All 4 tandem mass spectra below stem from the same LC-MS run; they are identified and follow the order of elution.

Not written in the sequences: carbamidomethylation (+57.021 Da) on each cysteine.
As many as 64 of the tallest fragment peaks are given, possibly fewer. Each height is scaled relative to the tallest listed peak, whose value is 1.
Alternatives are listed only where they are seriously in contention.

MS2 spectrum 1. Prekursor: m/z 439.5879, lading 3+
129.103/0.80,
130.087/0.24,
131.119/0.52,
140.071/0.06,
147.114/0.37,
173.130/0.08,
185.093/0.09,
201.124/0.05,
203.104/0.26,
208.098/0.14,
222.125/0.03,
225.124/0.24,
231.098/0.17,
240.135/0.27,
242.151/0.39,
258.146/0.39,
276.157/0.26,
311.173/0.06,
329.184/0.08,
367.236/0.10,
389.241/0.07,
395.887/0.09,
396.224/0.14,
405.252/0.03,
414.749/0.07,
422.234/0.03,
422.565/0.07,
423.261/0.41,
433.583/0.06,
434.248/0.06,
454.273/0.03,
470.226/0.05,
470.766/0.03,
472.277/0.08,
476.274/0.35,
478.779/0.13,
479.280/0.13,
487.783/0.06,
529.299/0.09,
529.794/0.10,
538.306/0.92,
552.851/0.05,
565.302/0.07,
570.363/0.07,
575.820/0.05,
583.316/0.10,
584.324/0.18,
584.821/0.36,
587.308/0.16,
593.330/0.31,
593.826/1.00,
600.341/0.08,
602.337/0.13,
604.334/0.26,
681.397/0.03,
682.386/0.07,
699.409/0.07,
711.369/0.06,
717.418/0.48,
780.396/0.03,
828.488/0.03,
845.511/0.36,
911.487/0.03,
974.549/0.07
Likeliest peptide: LQTEKLQSIEK
How sure: firm
Interpreted peaks: 147.114 y1; 276.157 y2; 389.241 y3; 476.274 y4; 604.334 y5; 717.418 y6; 845.511 y7; 423.261 y7 2+; 974.549 y8; 487.783 y8 2+; 538.306 y9 2+; 602.337 y10 2+; 242.151 b2; 600.341 b5; 129.103 y1-H2O; 130.087 y1-NH3; 258.146 y2-H2O; 587.308 y5-NH3; 699.409 y6-H2O; 828.488 y7-NH3; 414.749 y7-NH3 2+; 478.779 y8-H2O 2+; 529.299 y9-H2O 2+; 529.794 y9-NH3 2+; 593.330 y10-H2O 2+; 593.826 y10-NH3 2+; 225.124 b2-NH3; 583.316 b5-NH3; 911.487 b8-NH3; 433.583 precursor-H2O 3+; 173.130 int(SI-CO); 201.124 int(SI); 203.104 int(TE-CO); 231.098 int(TE); 311.173 int(LQS-H2O); 329.184 int(LQS); 472.277 int(TEKL); 479.280 y8-H2O 2+ 13C

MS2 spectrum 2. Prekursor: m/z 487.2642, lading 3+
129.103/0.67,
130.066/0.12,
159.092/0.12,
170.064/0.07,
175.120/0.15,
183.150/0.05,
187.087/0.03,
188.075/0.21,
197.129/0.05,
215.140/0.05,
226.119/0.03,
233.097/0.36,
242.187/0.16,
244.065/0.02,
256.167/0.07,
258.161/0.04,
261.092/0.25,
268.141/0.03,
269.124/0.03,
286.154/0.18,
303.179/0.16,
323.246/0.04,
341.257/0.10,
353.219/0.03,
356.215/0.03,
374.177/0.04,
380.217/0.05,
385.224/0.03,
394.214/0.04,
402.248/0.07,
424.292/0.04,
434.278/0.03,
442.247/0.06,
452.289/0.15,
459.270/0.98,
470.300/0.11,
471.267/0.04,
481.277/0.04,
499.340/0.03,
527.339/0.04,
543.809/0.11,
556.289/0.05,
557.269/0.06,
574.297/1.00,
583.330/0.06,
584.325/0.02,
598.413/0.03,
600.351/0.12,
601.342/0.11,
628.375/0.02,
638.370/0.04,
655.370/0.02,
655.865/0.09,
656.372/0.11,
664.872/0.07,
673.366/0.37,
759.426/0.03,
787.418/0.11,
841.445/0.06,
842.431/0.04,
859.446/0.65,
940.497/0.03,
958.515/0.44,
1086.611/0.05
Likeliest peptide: MELKVWVDGVQR
How sure: firm
Interpreted peaks: 175.120 y1; 303.179 y2; 402.248 y3; 459.270 y4; 574.297 y5; 673.366 y6; 859.446 y7; 958.515 y8; 1086.611 y9; 543.809 y9 2+; 600.351 y10 2+; 664.872 y11 2+; 261.092 b2; 374.177 b3; 601.342 b5; 787.418 b6; 394.214 b6 2+; 286.154 y2-NH3; 385.224 y3-NH3; 442.247 y4-NH3; 556.289 y5-H2O; 557.269 y5-NH3; 940.497 y8-H2O; 655.865 y11-H2O 2+; 583.330 b5-H2O; 233.097 a2; 759.426 a6; 242.187 int(LK); 341.257 int(LKV); 470.300 int(ELKV); 527.339 int(LKVW); 159.092 imm. W; 656.372 y11-H2O 2+ 13C

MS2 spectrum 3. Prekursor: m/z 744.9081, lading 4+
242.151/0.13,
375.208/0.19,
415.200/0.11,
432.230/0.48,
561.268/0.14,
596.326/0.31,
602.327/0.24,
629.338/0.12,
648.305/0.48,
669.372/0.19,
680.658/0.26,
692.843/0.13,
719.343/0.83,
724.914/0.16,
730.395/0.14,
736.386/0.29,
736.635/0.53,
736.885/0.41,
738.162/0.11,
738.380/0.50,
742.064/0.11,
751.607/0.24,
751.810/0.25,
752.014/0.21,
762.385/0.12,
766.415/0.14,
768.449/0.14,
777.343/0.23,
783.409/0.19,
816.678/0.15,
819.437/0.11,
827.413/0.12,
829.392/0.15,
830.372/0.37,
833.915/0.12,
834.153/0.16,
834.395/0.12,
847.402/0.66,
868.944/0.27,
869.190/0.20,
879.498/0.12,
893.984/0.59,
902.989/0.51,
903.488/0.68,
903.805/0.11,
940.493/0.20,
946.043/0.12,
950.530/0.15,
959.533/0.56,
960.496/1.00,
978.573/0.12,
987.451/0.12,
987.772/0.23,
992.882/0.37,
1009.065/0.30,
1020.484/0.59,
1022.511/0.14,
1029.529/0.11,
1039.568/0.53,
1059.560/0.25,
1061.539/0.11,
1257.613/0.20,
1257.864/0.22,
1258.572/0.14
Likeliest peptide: M[+15.9949]PSRPELLVKPALPDGSLVIQASEGPMK
How sure: good
Interpreted peaks: 375.208 y3; 432.230 y4; 561.268 y5; 648.305 y6; 719.343 y7; 847.402 y8; 1059.560 y10; 827.413 b7; 940.493 b8; 1039.568 b9; 902.989 b17 2+; 602.327 b17 3+; 959.533 b18 2+; 1009.065 b19 2+; 415.200 y4-NH3; 829.392 y8-H2O; 830.372 y8-NH3; 893.984 b17-H2O 2+; 950.530 b18-H2O 2+; 242.151 int(IQ); 903.488 b17 2+ 13C

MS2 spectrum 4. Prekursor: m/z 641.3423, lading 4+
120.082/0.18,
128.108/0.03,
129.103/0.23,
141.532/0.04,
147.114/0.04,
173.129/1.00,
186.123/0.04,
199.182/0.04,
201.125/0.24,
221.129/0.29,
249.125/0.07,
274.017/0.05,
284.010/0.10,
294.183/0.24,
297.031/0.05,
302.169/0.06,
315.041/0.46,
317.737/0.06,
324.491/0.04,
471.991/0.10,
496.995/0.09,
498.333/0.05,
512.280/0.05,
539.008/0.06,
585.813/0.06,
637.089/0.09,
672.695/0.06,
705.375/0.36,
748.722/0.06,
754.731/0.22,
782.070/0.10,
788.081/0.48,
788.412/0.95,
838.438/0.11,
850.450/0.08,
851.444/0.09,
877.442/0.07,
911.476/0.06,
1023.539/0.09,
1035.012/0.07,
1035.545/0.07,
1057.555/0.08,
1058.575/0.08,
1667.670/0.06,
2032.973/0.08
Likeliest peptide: SLTFTGGAKGLMDIFGKGKETEFK
How sure: good
Interpreted peaks: 147.114 y1; 294.183 y2; 838.438 y7; 1023.539 y9; 512.280 y9 2+; 585.813 y10 2+; 850.450 y15 2+; 1057.555 y20 2+; 705.375 y20 3+; 788.081 y22 3+; 201.125 b2; 302.169 b3; 129.103 y1-H2O; 173.129 a2; 637.089 precursor-NH3 4+; 186.123 int(KG); 221.129 int(TF-CO); 249.125 int(TF); 120.082 imm. F; 788.412 y22 3+ 13C

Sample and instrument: The sample under study is from Homo sapiens. Digestion protease: trypsin. How were the ions fragmented? By HCD.